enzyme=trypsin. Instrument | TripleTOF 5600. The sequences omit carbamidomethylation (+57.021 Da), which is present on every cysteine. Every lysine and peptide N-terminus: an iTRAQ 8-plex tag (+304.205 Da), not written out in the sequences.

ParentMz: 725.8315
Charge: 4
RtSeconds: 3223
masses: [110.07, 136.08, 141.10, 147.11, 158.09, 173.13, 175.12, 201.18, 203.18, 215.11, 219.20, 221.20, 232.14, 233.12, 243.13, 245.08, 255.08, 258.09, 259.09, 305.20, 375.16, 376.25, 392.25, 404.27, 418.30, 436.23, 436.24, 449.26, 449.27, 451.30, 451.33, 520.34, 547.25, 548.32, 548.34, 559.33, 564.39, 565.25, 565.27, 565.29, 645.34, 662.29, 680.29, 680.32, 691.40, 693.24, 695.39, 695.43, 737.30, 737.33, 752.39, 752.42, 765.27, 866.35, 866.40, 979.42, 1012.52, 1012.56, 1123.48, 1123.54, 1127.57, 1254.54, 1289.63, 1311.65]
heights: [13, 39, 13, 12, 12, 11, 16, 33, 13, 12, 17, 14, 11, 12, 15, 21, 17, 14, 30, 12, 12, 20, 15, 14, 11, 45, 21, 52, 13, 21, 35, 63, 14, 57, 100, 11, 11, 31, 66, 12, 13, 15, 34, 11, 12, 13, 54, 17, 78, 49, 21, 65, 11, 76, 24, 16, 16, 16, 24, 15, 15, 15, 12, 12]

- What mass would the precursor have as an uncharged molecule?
  Subtract 1.00728 from the m/z and multiply the result by 4: 2899.297 Da.

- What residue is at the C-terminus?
  R = arginine.

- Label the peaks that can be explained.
  136.08 imm. Y
158.09 y1-NH3
175.12 y1
215.11 y2-NH3
232.14 y2
243.13 internal EL
375.16 internal PYN
392.25 b1
436.23 y4
449.26 b2
520.34 a3
547.25 y5-H2O
548.34 b3
565.27 y5
662.29 y6-H2O
680.29 y6
695.39 b4
737.33 y7
752.42 b5
866.35 y8
979.42 y9
1012.52 b7
1123.48 y11
1254.54 y12
1289.63 b9

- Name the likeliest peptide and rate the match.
  SGVFGPYNYDELMGSLEGN(+0.98)EGFGR
Estimated probability: 0.99